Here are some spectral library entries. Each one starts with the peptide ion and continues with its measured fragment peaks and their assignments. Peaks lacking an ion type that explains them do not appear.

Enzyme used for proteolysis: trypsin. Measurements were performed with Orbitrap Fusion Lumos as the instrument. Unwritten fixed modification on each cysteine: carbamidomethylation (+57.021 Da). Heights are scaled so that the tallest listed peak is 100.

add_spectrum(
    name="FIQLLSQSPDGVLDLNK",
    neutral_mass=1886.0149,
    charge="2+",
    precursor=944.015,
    data=[
    (101.071, 25, "immonium Q"),
    (120.080, 26, "immonium F"),
    (129.102, 32, "y1-H2O"),
    (147.112, 7, "y1"),
    (201.123, 9, "LS internal"),
    (214.155, 16, "IQ-CO internal"),
    (233.163, 39, "a2"),
    (242.150, 31, "IQ internal"),
    (243.144, 7, "y2-H2O"),
    (244.129, 22, "y2-NH3"),
    (261.158, 37, "b2"),
    (272.124, 10, "DGV internal"),
    (355.232, 22, "IQL internal"),
    (374.242, 18, "y3"),
    (389.215, 100, "b3"),
    (400.183, 11, "SQSP internal"),
    (485.278, 10, "b4-NH3"),
    (489.265, 20, "y4"),
    (502.300, 41, "b4"),
    (597.287, 10, "PDGVLD internal"),
    (602.347, 24, "y5"),
    (758.438, 34, "y7"),
    (952.495, 10, "y9-H2O"),
    (970.522, 56, "y9"),
    (1057.552, 44, "y10"),
    (1168.584, 12, "b11-H2O"),
    (1272.637, 51, "y12"),
    (1385.713, 23, "y13")
]
)
Certainty: near certain, 99%

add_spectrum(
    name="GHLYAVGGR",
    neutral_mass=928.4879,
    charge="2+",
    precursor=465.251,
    data=[
    (110.071, 10, "immonium H"),
    (112.086, 1, "immonium R-NH3"),
    (136.075, 2, "immonium Y"),
    (158.092, 5, "y1-NH3"),
    (167.092, 27, "a2"),
    (175.119, 9, "y1"),
    (195.087, 100, "b2"),
    (223.155, 3, "HL-CO internal"),
    (235.108, 3, "YA internal"),
    (249.161, 1, "LY-CO internal"),
    (251.150, 3, "HL internal"),
    (272.136, 6, "y3-NH3"),
    (277.155, 3, "LY internal"),
    (280.176, 2, "a3"),
    (289.159, 12, "y3"),
    (308.171, 30, "b3"),
    (348.191, 6, "LYA internal"),
    (371.203, 6, "y4-NH3"),
    (388.228, 7, "y4"),
    (459.266, 24, "y5"),
    (542.275, 2, "b5"),
    (605.302, 4, "y6-NH3"),
    (622.329, 77, "y6"),
    (718.382, 2, "y7-NH3"),
    (735.413, 82, "y7"),
    (872.471, 6, "y8")
]
)
Certainty: near certain, 99%

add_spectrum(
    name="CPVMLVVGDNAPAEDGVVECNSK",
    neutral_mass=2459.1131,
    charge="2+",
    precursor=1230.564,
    data=[
    (129.101, 1, "y1-H2O"),
    (133.042, 4, "a1"),
    (147.113, 2, "y1"),
    (169.097, 2, "AP internal"),
    (169.133, 6, "PV-CO internal"),
    (197.128, 11, "PV internal"),
    (217.137, 2, "ML-CO internal"),
    (230.095, 4, "a2"),
    (231.116, 3, "VM internal"),
    (234.144, 4, "y2"),
    (245.131, 4, "ML internal"),
    (258.089, 8, "b2"),
    (275.081, 3, "CN internal"),
    (290.080, 2, "EC internal"),
    (298.139, 7, "PAE internal"),
    (328.168, 23, "PVM internal"),
    (331.160, 3, "y3-NH3"),
    (339.147, 6, "b3-H2O"),
    (344.200, 6, "VML internal"),
    (348.188, 7, "y3"),
    (357.159, 100, "b3"),
    (362.111, 2, "CNS internal"),
    (413.163, 7, "PAED internal"),
    (441.254, 23, "PVML internal"),
    (460.203, 11, "a4"),
    (470.190, 5, "b4-H2O"),
    (488.198, 47, "b4"),
    (491.190, 4, "y4-NH3"),
    (508.218, 24, "y4"),
    (540.320, 9, "PVMLV internal"),
    (569.253, 7, "PAEDGV internal"),
    (573.287, 19, "a5"),
    (601.284, 46, "b5"),
    (619.245, 8, "y5-H2O"),
    (637.261, 34, "y5"),
    (672.360, 10, "a6"),
    (700.352, 33, "b6"),
    (719.311, 2, "y6-NH3"),
    (736.327, 29, "y6"),
    (799.419, 5, "b7"),
    (835.399, 4, "y7"),
    (892.416, 41, "y8"),
    (990.425, 3, "y9-NH3"),
    (1007.447, 13, "y9"),
    (1136.493, 7, "y10"),
    (1156.543, 5, "b11"),
    (1207.530, 3, "y11"),
    (1286.552, 8, "y12-H2O"),
    (1304.575, 52, "y12"),
    (1375.613, 8, "y13"),
    (1760.760, 7, "y17")
]
)
Certainty: near certain, 99%

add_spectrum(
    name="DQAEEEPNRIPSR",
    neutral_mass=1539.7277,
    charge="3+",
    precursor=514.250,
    data=[
    (102.055, 3, "immonium E"),
    (112.086, 1, "immonium R-NH3"),
    (173.092, 3, "AE-CO internal"),
    (175.119, 7, "y1"),
    (201.087, 4, "AE internal"),
    (216.098, 2, "a2"),
    (226.082, 3, "b2-H2O"),
    (227.066, 7, "b2-NH3"),
    (231.097, 1, "EE-CO internal"),
    (241.081, 2, "EE-H2O internal"),
    (244.092, 15, "b2"),
    (259.091, 3, "EE internal"),
    (298.103, 1, "b3-NH3"),
    (315.129, 2, "b3"),
    (330.127, 2, "AEE internal"),
    (342.175, 2, "y3-NH3"),
    (359.203, 9, "y3"),
    (472.287, 3, "y4"),
    (540.282, 4, "y9-H2O++"),
    (725.409, 1, "y6-NH3"),
    (822.458, 17, "y7-NH3"),
    (839.483, 31, "y7"),
    (950.514, 6, "y8-H2O"),
    (951.498, 1, "y8-NH3"),
    (968.525, 21, "y8"),
    (1080.544, 3, "y9-NH3"),
    (1097.568, 29, "y9"),
    (1208.596, 14, "y10-H2O"),
    (1226.609, 39, "y10"),
    (1279.629, 7, "y11-H2O"),
    (1297.646, 100, "y11"),
    (1407.695, 5, "y12-H2O"),
    (1408.679, 16, "y12-NH3")
]
)
Certainty: near certain, 99%